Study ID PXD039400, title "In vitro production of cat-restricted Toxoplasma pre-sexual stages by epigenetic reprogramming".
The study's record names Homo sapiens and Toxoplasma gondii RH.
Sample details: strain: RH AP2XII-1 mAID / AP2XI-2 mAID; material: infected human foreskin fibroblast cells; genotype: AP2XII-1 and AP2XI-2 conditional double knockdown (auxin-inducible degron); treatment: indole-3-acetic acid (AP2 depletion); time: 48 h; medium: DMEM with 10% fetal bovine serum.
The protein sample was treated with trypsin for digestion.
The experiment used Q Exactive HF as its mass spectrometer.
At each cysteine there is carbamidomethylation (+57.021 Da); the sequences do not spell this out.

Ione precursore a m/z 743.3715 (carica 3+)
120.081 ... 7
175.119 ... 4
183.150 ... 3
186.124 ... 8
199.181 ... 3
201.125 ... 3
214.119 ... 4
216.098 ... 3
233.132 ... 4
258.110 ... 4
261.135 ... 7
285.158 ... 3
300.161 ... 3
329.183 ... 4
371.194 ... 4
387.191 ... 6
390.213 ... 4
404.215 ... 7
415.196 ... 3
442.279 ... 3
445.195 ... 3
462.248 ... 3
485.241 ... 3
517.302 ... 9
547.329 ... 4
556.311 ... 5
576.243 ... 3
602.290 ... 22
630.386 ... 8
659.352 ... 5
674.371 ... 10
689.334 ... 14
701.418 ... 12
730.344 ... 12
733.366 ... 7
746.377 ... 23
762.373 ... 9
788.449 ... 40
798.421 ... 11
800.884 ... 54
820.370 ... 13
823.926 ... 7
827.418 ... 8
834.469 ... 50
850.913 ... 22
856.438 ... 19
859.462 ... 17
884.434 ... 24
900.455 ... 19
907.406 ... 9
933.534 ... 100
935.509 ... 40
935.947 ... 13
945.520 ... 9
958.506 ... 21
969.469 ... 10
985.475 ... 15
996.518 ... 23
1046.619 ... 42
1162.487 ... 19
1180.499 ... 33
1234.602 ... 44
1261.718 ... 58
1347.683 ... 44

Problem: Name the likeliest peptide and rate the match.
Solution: KMNDSLMSADSLFSALIQEK (confidence 99%)

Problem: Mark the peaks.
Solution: 788.449 is y(7), 935.509 is y(8), 1180.499 is b(11), 1162.487 is b(11)-H2O, 689.334 is b(6), 820.370 is b(7), 701.418 is y(6), 907.406 is b(8), 517.302 is y(4), 630.386 is y(5), 404.215 is y(3), 120.081 is imm F, 387.191 is y(3)-NH3, 371.194 is internal-IQE, 576.243 is b(5), 445.195 is b(8)-H2O(2+)

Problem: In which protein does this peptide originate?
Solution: Putative heat shock protein 101 (TGRH88_071990, A0A7J6K3J3, Toxoplasma gondii), residues 100 to 119.

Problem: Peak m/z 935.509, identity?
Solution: m/z 935.509 is labelled y(8), which refers to the last 8 residues (FSALIQEK), charge 1+.

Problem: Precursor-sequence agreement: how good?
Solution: The calculated m/z is 743.3694, so the error is +2.8 ppm.